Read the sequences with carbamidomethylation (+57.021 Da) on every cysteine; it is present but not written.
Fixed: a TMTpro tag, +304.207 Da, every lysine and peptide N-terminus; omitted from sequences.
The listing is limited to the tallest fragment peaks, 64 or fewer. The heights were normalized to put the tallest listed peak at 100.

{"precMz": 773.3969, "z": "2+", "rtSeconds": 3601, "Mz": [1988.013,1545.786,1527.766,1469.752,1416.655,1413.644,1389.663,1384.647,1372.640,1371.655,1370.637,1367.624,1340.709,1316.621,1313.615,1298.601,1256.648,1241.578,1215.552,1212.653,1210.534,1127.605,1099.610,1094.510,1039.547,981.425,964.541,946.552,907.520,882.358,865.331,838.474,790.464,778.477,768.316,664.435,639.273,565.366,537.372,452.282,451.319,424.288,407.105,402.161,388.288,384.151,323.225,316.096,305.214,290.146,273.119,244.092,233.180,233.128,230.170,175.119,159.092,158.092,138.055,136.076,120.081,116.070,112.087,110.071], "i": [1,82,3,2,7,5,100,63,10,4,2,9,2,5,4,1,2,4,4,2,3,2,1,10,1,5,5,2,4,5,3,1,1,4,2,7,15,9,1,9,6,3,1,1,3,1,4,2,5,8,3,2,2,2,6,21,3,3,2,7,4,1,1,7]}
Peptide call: FLVNEGYEDR - very high
Molecular formula: C63[13C]7H105N15[15N]2O22; Cleavages seen: 9 of 9; Order not shown by the fragments: none
Matched peaks: 112.087 Imm-R-NH3 | 120.081 Imm-F | 136.076 Imm-Y | 158.092 y1-NH3 | 175.119 y1 | 273.119 y2-NH3 | 290.146 y2 | 305.214 whole tag | 402.161 y3-NH3 | 424.288 a1 | 452.282 b1 | 537.372 a2 | 565.366 b2 | 639.273 y5 | 664.435 b3 | 768.316 y6 | 778.477 b4 | 865.331 y7-NH3 | 882.358 y7 | 907.520 b5 | 964.541 b6 | 981.425 y8 | 1094.510 y9 | 1099.610 a7 | 1127.605 b7 | 1256.648 b8 | 1545.786 precursor

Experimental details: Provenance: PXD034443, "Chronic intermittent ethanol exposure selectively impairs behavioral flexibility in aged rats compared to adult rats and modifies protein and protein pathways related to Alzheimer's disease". organism=Rattus norvegicus. The sample: material: hippocampus; time: young adult (8 weeks old at start); tmt mix: ethanol gavage and water gavage rats; fraction: 23. The protease used was trypsin. Instrument = Q Exactive HF.